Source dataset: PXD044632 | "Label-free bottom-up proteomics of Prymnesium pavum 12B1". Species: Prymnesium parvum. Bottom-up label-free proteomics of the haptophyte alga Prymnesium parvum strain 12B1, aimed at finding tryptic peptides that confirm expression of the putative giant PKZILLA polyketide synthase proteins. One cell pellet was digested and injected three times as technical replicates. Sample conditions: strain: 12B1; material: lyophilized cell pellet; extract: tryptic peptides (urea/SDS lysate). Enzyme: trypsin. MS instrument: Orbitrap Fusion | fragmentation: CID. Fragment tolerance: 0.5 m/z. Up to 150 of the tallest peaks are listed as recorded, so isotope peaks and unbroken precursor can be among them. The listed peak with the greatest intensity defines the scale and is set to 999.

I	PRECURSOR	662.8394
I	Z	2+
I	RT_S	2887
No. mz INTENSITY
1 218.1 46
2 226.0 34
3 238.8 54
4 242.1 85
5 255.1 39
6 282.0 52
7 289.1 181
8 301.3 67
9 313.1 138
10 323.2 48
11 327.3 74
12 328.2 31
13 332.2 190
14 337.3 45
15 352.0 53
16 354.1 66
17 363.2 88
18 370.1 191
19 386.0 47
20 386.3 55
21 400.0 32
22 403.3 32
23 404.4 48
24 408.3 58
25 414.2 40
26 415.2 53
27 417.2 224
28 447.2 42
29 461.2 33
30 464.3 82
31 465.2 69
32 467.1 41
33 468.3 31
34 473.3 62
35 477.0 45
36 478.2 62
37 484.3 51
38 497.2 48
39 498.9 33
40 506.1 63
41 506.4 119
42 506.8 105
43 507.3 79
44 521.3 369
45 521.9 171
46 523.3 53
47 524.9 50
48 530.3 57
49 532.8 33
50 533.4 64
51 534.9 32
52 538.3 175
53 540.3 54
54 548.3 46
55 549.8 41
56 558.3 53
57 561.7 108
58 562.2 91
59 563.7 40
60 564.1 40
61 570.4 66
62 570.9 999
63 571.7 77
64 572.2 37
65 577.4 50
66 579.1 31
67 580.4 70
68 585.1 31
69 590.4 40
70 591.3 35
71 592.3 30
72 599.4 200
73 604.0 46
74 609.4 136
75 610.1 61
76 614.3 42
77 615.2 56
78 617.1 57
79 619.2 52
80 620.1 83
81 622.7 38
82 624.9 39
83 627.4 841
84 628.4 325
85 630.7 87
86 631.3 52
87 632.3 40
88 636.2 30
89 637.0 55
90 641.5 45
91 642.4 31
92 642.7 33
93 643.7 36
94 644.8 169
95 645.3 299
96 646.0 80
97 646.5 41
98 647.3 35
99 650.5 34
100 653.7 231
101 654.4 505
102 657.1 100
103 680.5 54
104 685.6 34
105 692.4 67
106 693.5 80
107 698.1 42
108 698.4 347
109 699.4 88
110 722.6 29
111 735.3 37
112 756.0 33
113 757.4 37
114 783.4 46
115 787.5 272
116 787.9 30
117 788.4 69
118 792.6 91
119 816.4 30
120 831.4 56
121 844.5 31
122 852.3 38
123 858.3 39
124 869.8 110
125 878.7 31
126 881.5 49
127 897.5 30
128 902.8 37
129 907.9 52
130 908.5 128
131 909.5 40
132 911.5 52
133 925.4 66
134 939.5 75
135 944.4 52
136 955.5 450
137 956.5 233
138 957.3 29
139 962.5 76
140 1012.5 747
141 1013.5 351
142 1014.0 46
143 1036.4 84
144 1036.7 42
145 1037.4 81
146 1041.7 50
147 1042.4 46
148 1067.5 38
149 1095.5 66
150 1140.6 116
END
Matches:
#1 ALQGPAC[Carbamidomethyl]PLQNR - high, 99%
PTMs: carbamidomethylation on C7
Molecular formula: C55H93N19O17S
Calculated mass: 1323.6718 Da
Matched intensity: 46%
Backbone bonds with an ion: 8 of 11
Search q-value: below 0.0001
Protein: Intraflagellar transport protein 56 (AB1Y20_019017, A0AB34JSZ3)
Species: Prymnesium parvum
Observed mass: 1323.664 Da
Residues whose order the peaks leave open: A1-L2, P5-A6, N11-R12
Peaks accounted for: 289.1 = y2, 313.1 = b3, 370.1 = b4, 417.2 = y3, 506.8 = y9²⁺, 521.3 = b6-NH3, 530.3 = y4, 538.3 = b6, 570.9 = y10²⁺, 609.4 = y5-H2O, 627.4 = y5, 628.4 = y5 iso1, 653.7 = precursor-H2O²⁺, 698.4 = b7, 699.4 = b7 iso1, 787.5 = y6, 908.5 = b9, 909.5 = b9 iso1, 955.5 = y8, 956.5 = y8 iso1, 1012.5 = y9, 1013.5 = y9 iso1, 1140.6 = y10